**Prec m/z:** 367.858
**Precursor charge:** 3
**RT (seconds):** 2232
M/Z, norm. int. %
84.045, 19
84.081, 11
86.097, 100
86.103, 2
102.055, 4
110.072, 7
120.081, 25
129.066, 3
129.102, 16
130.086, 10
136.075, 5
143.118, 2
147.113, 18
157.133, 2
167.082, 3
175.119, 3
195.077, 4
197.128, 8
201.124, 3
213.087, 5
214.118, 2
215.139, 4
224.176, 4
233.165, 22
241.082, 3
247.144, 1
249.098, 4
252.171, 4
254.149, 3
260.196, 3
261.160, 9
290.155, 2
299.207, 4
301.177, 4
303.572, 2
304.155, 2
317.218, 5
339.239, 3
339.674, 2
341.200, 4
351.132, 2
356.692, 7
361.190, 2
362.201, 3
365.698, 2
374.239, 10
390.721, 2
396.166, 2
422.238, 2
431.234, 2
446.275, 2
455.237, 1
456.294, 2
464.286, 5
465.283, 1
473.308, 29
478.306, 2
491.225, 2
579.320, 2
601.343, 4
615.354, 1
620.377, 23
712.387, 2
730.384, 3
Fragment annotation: 147.113 is y1 +K, 260.196 is y2 +I, 317.218 is y3 +G, 464.286 is y4 +F, 601.343 is y5 +H, 301.177 is y5++, 730.384 is y6 +E, 365.698 is y6++, 422.238 is y7++ +I, 129.102 is y1-H2O, 130.086 is y1-NH3, 299.207 is y3-H2O, 446.275 is y4-H2O, 356.692 is y6-H2O++, 241.082 is b2-H2O, 102.055 is a1, 455.237 is HFGI internal, 84.045 is immonium E-H2O, 84.081 is immonium K-NH3, 86.097 is immonium L/I, 110.072 is immonium H, 120.081 is immonium F
Putative peptide: EEIEHFGIK, probability 0.99
Mods: none; Matched intensity: 57%; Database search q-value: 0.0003

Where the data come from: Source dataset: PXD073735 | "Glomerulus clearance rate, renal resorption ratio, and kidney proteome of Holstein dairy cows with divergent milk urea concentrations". Origin (species): Bos taurus. Sample conditions: strain: German Holstein; material: kidney cortex and medulla; medium: total mixed ration, 15% crude protein. Digestion: trypsin. The measurements were made on Q Exactive HF.